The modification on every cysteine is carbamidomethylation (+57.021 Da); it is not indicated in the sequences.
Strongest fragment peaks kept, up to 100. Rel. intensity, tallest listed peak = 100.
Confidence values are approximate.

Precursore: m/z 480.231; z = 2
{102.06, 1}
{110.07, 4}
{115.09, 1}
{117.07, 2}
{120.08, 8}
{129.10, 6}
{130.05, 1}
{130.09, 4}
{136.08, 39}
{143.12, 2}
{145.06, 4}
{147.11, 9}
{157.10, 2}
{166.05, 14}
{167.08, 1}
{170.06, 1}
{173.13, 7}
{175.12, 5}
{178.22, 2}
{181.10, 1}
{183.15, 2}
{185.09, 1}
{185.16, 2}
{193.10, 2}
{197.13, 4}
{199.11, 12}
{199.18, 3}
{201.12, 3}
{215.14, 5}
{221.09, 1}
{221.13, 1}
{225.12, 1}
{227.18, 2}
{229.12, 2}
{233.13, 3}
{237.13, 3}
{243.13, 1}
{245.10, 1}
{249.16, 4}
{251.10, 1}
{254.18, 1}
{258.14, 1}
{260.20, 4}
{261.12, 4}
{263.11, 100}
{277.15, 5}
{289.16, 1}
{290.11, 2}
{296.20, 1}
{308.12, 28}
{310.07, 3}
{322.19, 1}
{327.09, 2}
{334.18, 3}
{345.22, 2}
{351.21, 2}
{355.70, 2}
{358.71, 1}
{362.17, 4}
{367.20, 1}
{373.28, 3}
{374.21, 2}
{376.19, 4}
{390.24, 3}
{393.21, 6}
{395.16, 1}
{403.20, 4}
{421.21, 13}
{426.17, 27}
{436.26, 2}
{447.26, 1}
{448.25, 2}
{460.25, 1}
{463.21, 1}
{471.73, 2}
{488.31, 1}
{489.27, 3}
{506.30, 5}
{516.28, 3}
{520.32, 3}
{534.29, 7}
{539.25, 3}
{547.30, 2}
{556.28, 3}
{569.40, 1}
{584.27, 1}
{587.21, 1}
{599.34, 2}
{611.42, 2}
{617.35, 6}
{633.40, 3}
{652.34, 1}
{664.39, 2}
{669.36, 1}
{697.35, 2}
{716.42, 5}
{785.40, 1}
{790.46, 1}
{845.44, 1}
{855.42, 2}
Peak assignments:
* 166.05 = y(1) +M(+15.99)
* 263.11 = y(2) +P
* 426.17 = y(3) +Y
* 539.25 = y(4) +L
* 652.34 = y(5) +L
* 145.06 = b(2) +SG
* 308.12 = b(3) +Y
* 421.21 = b(4) +L
* 534.29 = b(5) +L
* 697.35 = b(6) +Y
* 102.06 = y(1)-CH4SO
* 199.11 = y(2)-CH4SO
* 245.10 = y(2)-H2O
* 362.17 = y(3)-CH4SO
* 290.11 = b(3)-H2O
* 403.20 = b(4)-H2O
* 516.28 = b(5)-H2O
* 117.07 = a(2)
* 393.21 = a(4)
* 506.30 = a(5)
* 669.36 = a(6)
* 193.10 = internal GY-CO
* 199.18 = internal LL-CO
* 221.09 = internal GY
* 227.18 = internal LL
* 233.13 = internal YP-CO
* 249.16 = internal YL-CO
* 261.12 = internal YP
* 277.15 = internal YL
* 334.18 = internal GYL
* 374.21 = internal LYP
* 390.24 = internal YLL
* 447.26 = internal GYLL
* 136.08 = imm Y
Interpretation: SGYLLYPM(+15.99) - 98%
PTMs: oxidation on M8
Molecular formula: C45H66N8O13S
Calculated monoisotopic mass: 958.4470 Da
Intensity explained: 66%
Backbone bonds with an ion: 6 of 7
Protein: Collagen alpha-1(VIII) chain (COL8A1, P27658)
Taxon: Homo sapiens
Peptide ends: one end was not made by the enzyme

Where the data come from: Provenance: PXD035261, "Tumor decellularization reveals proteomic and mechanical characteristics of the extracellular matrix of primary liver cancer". The sample originates from Homo sapiens. Peptides were produced with trypsin as the protease. Measured on Orbitrap Fusion Lumos (HCD).